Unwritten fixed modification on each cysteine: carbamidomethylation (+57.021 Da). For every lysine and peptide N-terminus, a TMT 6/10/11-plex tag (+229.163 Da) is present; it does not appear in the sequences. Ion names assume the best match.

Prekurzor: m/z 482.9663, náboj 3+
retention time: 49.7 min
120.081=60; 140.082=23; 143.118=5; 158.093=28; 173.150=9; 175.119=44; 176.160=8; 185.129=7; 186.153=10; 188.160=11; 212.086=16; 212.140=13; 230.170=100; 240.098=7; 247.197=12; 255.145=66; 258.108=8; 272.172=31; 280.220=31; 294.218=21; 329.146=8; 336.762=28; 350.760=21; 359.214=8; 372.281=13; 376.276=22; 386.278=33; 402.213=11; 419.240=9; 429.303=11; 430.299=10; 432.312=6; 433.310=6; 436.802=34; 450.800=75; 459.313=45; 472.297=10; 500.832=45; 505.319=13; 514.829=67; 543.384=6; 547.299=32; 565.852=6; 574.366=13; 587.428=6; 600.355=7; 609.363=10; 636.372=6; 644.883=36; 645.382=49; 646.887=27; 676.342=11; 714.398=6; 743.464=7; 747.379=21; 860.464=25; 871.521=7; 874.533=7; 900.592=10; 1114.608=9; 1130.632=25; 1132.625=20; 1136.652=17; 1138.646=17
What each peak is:
175.119,y(1) +R
272.172,y(2) +P
419.240,y(3) +F
547.299,y(4) +Q
676.342,y(5) +E
747.379,y(6) +A
860.464,y(7) +L
587.428,b(1) +K
294.218,b(1)^2+
350.760,b(2)^2+ +L
386.278,b(3)^2+ +A
900.592,b(4) +E
450.800,b(4)^2+
514.829,b(5)^2+ +Q
158.093,y(1)-17
255.145,y(2)-17
402.213,y(3)-17
185.129,int(LA)
240.098,int(EQ-18)
258.108,int(EQ)
329.146,int(AEQ)
120.081,imm F
230.170,cleaved tag
Hits: {"KLAEQFPR": "99%"}
Modifications: only the fixed ones
Calculated mass: 1445.8760 Da
Mass error: +0.7 ppm
Intensity explained: 51%
Bond coverage: 7 of 7
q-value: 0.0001
Protein: Transcription factor BTF3 homolog 4 (Btf3l4, Q9CQH7)
Species: Mus musculus
Neutral mass: 1445.877 Da
Order taken from the database: none

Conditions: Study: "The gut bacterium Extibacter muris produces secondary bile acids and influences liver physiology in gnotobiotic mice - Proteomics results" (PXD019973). Sample origin: Mus musculus. Experimental condition: material: liver. Cleavage enzyme: trypsin. Run on Q Exactive HF.